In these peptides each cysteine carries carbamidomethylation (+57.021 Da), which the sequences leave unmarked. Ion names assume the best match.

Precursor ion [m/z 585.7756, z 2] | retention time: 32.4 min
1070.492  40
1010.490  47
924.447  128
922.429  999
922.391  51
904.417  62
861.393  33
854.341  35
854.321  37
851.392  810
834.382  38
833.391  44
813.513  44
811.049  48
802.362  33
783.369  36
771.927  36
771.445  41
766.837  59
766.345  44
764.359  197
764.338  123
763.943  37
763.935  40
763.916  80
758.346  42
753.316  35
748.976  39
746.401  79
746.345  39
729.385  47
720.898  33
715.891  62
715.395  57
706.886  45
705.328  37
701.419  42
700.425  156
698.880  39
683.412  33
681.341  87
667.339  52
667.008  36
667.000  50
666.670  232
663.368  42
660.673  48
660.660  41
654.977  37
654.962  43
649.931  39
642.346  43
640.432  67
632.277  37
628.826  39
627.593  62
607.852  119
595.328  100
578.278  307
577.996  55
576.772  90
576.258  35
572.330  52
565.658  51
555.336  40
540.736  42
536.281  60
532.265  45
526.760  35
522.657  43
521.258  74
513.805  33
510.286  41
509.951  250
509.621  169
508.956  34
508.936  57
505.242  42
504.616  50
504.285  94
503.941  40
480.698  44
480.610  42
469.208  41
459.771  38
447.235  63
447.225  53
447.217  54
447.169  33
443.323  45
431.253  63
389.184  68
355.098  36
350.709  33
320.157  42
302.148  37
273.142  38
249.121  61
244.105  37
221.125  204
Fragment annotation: 521.258 y5; 578.278 y6; 764.359 y7; 851.392 y8; 922.429 y9; 249.121 b2; 320.157 b3; 746.345 y7-18; 904.417 y9-18; 302.148 b3-18; 389.184 b4-18; 576.772 precursor-18^2
Rank 1: TFASWGTEGSK 99%
Molecular formula: C52H75N13O18; Precursor error: +1.1 ppm; Share of listed intensity explained: 35%; Cleavages seen: 5 of 10; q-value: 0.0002; From protein: 4Fe-4S ferredoxin-type domain-containing protein (NEF87_001208, A0ABY6HN34); Location: 378-388; Taxon: Candidatus Lokiarchaeum

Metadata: Species sampled: Candidatus Lokiarchaeum ossiferum. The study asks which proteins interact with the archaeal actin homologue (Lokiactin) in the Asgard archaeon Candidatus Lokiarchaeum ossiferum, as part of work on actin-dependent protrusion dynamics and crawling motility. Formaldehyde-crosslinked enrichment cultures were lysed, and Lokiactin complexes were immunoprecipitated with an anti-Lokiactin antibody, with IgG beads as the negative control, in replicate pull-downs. The sample: material: formaldehyde-crosslinked cell lysate; treatment: anti-Lokiactin antibody pull-down; extract: immunoprecipitation, on-bead digest. Peptides were generated by digestion with trypsin. Measurements were performed with timsTOF HT as the instrument.